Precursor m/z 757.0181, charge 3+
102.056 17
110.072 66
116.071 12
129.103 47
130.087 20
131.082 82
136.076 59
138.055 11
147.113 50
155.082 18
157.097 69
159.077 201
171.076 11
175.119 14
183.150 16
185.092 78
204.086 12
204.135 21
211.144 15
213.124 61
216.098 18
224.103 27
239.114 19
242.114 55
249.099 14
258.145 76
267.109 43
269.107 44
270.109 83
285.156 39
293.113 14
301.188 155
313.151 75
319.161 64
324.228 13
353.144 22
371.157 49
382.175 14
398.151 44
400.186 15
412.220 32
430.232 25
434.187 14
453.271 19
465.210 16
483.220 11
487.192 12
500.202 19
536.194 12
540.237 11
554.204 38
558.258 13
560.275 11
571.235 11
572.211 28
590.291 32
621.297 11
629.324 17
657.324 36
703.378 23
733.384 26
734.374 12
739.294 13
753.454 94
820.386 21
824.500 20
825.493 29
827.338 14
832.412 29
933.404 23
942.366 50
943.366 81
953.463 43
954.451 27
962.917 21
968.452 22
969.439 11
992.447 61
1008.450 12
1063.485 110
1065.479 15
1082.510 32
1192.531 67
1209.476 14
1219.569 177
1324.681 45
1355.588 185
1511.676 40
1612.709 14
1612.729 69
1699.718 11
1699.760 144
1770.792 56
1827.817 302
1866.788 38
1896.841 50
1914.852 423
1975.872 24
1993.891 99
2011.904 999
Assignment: SAVPSGASTGVYEAC[+57.0215]ELRDGDK
Reliability: high, 99%
Theoretical neutral mass: 2268.0328 Da
Error: -0.2 ppm
Protein match: phosphopyruvate hydratase (Tb10.70.4740, Q38BV6)
Protein's organism: Trypanosoma brucei
Order not shown by the fragments: S1-A2, G10-V11, G20-D21
What each peak is: imm(E) 102.056, y1-H2O 129.103, y1-NH3 130.087, a2 131.082, imm(Y) 136.076, y1 147.113, int. GV 157.097, b2 159.077, int. PS 185.092, int. SGA 216.098, int. PSG-H2O 224.103, int. PSG 242.114, b3 258.145, int. YE 293.113, int. PSGA 313.151, y3 319.161, int. PSGAS 400.186, y4 434.187, y5 590.291, a8 629.324, b8 657.324, y6 703.378, y7 832.412, y8 992.447, y9 1063.485, y21-H2O^2 1082.510, y10 1192.531, y11 1355.588, y13 1511.676, y14 1612.729, y15 1699.760, y16 1770.792, y17 1827.817, y18-H2O 1896.841, y18 1914.852, y19-H2O 1993.891, y19 2011.904

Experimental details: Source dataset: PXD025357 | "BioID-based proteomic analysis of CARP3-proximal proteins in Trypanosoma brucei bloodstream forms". Sampled organism(s): Trypanosoma brucei. Sample details: material: cells; time: bloodstream form. The digest was prepared with trypsin. Instrument of acquisition: Q Exactive. Charge deconvolution was applied to those fragments whose charge was readable.